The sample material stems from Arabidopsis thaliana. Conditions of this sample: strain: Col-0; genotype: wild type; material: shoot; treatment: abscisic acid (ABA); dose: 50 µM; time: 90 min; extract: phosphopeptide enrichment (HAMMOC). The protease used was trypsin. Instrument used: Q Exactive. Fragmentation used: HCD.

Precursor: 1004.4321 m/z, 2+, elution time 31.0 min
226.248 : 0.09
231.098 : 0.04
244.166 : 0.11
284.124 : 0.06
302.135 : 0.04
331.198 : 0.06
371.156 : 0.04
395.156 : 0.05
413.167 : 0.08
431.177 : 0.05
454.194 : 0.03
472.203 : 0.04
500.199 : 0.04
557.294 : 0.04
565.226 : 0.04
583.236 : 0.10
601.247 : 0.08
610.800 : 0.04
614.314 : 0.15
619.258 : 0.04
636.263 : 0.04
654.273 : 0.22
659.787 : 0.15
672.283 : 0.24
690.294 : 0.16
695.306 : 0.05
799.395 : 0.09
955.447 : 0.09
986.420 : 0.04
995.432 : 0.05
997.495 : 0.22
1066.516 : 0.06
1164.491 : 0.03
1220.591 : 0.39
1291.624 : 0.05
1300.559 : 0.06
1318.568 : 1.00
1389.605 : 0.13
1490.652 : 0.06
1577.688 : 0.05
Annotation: 231.098 int. TE; 244.166 y2; 284.124 b3-H2O; 302.135 b3; 331.198 y3; 371.156 int. GPES; 413.167 b4-H2O; 431.177 b4; 500.199 b5-H2O; 557.294 y5; 601.247 b6-H2O; 610.800 y13-H3PO4++; 614.314 y6; 619.258 b6; 659.787 y13++; 672.283 b7-H2O; 690.294 b7; 695.306 y14++; 799.395 y8; 955.447 precursor-H3PO4++; 995.432 precursor-H2O++; 997.495 y10; 1066.516 y11-H3PO4; 1164.491 y11; 1220.591 y13-H3PO4; 1291.624 y14-H3PO4; 1300.559 y13-H2O; 1318.568 y13; 1389.605 y14; 1490.652 y15; 1577.688 y16
Leading candidate: EATESTAPGS(ph)PTGQGPESPK (very strong, 99%)
Elemental formula: C79H127N22O37P | Error: +1.3 ppm | Explained intensity: 85% | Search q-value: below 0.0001